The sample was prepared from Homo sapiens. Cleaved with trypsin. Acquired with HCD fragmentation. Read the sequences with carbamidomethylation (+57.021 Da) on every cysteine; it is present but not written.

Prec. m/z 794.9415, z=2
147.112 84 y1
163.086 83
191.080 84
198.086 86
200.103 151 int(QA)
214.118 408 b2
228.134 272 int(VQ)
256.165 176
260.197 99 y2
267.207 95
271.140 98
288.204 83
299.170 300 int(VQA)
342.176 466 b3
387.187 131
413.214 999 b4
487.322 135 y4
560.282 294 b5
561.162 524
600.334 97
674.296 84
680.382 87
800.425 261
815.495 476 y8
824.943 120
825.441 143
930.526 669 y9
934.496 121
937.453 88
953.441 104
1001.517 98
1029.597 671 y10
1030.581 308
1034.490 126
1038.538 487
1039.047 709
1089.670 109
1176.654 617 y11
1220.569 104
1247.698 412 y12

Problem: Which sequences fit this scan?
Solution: (carb)-AVQAFVDGSAIQVLK - 0.99

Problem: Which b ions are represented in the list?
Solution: b2, b3, b4 and b5.

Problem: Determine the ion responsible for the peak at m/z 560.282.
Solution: m/z 560.282 is b5: the first 5 residues (AVQAF), charge 1+.

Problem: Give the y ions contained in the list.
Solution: y1, y2, y4, y8, y9, y10, y11 and y12.